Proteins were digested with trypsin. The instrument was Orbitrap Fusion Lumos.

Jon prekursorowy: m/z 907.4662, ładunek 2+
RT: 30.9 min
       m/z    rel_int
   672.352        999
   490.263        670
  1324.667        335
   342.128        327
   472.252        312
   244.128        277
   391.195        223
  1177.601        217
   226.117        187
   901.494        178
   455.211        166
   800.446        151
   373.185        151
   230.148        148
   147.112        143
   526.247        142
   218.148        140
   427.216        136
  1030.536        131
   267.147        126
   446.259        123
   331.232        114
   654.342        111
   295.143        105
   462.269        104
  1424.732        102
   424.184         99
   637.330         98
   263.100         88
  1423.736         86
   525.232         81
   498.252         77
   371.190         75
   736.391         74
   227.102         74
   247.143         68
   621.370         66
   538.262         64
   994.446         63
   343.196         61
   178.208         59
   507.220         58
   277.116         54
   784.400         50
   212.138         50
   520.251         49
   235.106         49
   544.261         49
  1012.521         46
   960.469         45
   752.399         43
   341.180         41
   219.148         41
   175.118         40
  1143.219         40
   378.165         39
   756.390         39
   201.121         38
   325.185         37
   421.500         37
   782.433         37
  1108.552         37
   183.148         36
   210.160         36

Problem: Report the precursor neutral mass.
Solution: Neutral mass: 1812.918 Da; formula: (m/z − 1.00728) × 2.

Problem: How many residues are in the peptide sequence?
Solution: 15 residues long.

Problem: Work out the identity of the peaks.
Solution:
147.112	y1 +K
218.148	y2 +A
331.232	y3 +L
446.259	y4 +D
672.352	y6 +PE
800.446	y7 +K
901.494	y8 +T
1030.536	y9 +E
1177.601	y10 +F
1324.667	y11 +F
1423.736	y12 +V
263.100	b2 +FD
391.195	b3 +K
490.263	b4 +V
637.330	b5 +F
784.400	b6 +F
201.121	y2-NH3
654.342	y6-H2O
782.433	y7-H2O
1012.521	y9-H2O
373.185	b3-H2O
472.252	b4-H2O
235.106	a2
462.269	a4
212.138	int TK-H2O
219.148	int VF-CO
227.102	int PE
230.148	int TK
244.128	int DK
247.143	int VF
267.147	int FF-CO
277.116	int FE
295.143	int FF
342.128	int PED
343.196	int DKV
378.165	int FET
424.184	int FFE
455.211	int PEDL
525.232	int FFET
526.247	int PEDLA
1424.732	y12 M+1

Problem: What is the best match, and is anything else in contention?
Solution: FDKVFFETKPEDLAK - 0.99

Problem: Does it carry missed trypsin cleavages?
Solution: Missed after K3; count 1.